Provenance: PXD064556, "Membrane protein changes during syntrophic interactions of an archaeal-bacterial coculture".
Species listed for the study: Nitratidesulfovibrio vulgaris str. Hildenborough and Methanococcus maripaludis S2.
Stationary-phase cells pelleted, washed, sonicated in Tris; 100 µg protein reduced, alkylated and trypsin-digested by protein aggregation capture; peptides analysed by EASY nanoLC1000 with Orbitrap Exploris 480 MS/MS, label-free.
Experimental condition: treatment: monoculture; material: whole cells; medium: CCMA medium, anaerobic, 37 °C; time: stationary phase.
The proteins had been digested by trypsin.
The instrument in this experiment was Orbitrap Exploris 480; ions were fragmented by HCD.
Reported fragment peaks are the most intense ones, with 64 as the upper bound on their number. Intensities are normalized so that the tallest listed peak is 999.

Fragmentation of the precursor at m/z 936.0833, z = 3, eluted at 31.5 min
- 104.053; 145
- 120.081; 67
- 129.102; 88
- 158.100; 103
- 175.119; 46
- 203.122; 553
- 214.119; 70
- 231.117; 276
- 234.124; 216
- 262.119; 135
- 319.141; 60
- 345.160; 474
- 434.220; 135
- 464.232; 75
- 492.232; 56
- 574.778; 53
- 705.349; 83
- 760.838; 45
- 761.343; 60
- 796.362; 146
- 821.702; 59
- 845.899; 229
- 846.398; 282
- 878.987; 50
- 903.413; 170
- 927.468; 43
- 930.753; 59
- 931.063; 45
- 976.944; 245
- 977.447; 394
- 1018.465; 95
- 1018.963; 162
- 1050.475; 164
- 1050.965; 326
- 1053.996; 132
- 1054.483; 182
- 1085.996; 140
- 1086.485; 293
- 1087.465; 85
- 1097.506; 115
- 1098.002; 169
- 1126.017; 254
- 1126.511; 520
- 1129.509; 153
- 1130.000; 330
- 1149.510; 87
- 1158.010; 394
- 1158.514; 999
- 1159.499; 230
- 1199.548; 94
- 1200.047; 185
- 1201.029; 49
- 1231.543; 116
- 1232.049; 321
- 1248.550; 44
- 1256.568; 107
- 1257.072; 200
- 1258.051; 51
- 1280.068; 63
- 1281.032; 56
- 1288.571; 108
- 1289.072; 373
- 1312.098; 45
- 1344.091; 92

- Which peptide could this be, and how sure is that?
  MVNFGSAM[Oxidation]FDVANEEGLASDRDQMR
Confidence: 99%

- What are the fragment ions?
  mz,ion
1158.514,y21 2+ isotope
203.122,a2
1126.511,y21-CH4SO 2+ isotope
345.160,b3
1158.010,y21 2+
977.447,y17 2+ isotope
1232.049,y22 2+ isotope
846.398,y15 2+ isotope
231.117,b2
1126.017,y21-CH4SO 2+
976.944,y17 2+
845.899,y15 2+
1257.072,y23-CH4SO 2+ isotope
1200.047,y22-CH4SO 2+ isotope
903.413,y16 2+
1050.475,y18 2+
1018.963,y18-CH4SO 2+ isotope
1129.509,b21 2+
796.362,y14 2+
104.053,M immonium
434.220,y3
1231.543,y22 2+
1288.571,y23 2+
1256.568,y23-CH4SO 2+
1018.465,y18-CH4SO 2+
1199.548,y22-CH4SO 2+
705.349,y5
464.232,a4
120.081,F immonium
319.141,internal-NFG
761.343,y13 2+ isotope
492.232,b4
574.778,y10 2+
175.119,y1
760.838,y13 2+

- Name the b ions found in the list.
  b2, b3, b4 and b21.

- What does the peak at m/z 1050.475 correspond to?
  m/z 1050.475 corresponds to y18 2+, i.e. the last 18 residues (MFDVANEEGLASDRDQMR), charge 2+.